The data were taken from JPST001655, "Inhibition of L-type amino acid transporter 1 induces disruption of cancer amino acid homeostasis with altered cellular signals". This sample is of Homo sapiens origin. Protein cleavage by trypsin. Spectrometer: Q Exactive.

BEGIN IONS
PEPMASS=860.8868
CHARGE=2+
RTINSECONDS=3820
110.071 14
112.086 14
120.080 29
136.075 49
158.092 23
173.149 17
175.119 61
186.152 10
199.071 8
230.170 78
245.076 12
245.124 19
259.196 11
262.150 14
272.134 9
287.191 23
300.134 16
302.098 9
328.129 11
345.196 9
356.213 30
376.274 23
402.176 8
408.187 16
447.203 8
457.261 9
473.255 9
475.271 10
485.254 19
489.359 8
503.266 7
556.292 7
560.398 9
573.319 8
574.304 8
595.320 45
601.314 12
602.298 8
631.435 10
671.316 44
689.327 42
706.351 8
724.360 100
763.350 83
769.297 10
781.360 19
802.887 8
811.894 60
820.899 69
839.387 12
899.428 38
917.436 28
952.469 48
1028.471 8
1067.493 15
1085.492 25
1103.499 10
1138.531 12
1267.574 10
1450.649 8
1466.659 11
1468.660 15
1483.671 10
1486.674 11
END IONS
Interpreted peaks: 175.119 (y1); 262.150 (y2); 595.320 (y5); 724.360 (y6); 839.387 (y7); 952.469 (y8); 1067.493 (y9); 1138.531 (y10); 1267.574 (y11); 287.191 (b1); 769.297 (b5); 158.092 (y1-NH3); 245.124 (y2-NH3); 408.187 (y3-NH3); 706.351 (y6-H2O); 356.213 (b2-H3PO4); 485.254 (b3-H3PO4); 556.292 (b4-H3PO4); 671.316 (b5-H3PO4); 899.428 (b7-H3PO4); 1028.471 (b8-H3PO4); 1085.492 (b9-H3PO4); 259.196 (a1); 811.894 (prec-H3PO4 2+); 245.076 (internal-DE); 302.098 (internal-DEG); 112.086 (imm R-NH3); 136.075 (imm Y); 230.170 (cleaved tag)
Candidates:
1. (+229.16)-GS(+79.97)EADIDEGLYSR: 0.99
Mods: a TMT 6/10/11-plex tag on the N-terminus and phosphorylation on S2
Molecular formula: C66[13C]4H111N17[15N]O30P
Monoisotopic mass: 1719.7556 Da
Backbone bonds with an ion: 10 of 12
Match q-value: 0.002
Protein: Ubiquitin-like modifier-activating enzyme 1 (UBA1, P22314)
Location: 45-57
Organism: Homo sapiens
Measured neutral mass: 1719.759 Da
Cleavage: one end was not made by the enzyme